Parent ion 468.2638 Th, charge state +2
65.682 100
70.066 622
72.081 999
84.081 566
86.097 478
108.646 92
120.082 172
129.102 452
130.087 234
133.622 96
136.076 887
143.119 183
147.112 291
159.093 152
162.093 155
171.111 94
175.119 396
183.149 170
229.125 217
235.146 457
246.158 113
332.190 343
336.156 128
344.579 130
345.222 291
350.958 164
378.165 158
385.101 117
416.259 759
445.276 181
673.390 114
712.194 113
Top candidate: VYDLIGQK
How sure: 98%
Calculated monoisotopic mass: 934.5124 Da; Precursor mass error: +0.7 ppm; Explained intensity: 58%; Bond coverage: 5 of 7; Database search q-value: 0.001; Protein match: Voltage-gated chloride channel family protein (SP_1157, A0A0H2UQ16); Organism: Streptococcus pneumoniae; Measured neutral mass: 934.513 Da; Residues whose order the peaks leave open: V1-Y2, G6-Q7
Fragment assignments:
y1 147.112
y3 332.190
y4 445.276
y6 673.390
b3 378.165
y1-H2O 129.102
y1-NH3 130.087
a2 235.146
int. IG-CO 143.119
int. IG 171.111
imm. V 72.081
imm. K-NH3 84.081
imm. L/I 86.097
imm. Y 136.076

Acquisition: Organism of origin: Streptococcus pneumoniae TIGR4. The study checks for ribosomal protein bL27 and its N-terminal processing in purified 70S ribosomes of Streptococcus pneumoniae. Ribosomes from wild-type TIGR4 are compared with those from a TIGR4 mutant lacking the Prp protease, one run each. Experimental condition: strain: TIGR4; material: purified 70S ribosome; genotype: wild type; extract: in-gel trypsin digest, three gel slices. Protease: trypsin. The instrument was Q Exactive HF.